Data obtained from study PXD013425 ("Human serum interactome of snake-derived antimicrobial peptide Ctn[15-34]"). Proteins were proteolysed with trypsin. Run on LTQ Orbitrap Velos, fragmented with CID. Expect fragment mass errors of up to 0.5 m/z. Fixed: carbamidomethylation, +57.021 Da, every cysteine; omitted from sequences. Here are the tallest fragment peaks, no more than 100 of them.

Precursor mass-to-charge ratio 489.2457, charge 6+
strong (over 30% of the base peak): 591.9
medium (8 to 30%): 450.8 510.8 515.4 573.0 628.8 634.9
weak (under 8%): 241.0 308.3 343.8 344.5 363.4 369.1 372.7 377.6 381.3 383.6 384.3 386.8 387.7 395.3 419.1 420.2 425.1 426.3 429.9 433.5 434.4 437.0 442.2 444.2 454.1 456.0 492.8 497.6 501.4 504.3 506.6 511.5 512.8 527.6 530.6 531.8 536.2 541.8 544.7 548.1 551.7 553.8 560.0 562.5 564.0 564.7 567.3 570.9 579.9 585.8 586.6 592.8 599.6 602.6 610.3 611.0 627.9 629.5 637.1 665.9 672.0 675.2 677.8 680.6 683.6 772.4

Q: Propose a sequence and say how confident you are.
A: VGDRNTEQEEGGEAVHEVEVVIKHNR
P(correct): 95%

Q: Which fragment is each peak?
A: {"450.8": "b_8²⁺", "510.8": "y_13³⁺", "515.4": "b_9²⁺", "573.0": "y_15³⁺", "591.9": "y_16³⁺", "628.8": "y_17-H2O³⁺", "634.9": "y_17³⁺"}

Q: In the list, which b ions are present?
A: b8 and b9.

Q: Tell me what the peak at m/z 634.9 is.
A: The m/z 634.9 peak is y_17³⁺, meaning the last 17 residues (EGGEAVHEVEVVIKHNR), charge 3+.

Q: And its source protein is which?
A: Coagulation factor X (F10, P00742), residues 288 to 313.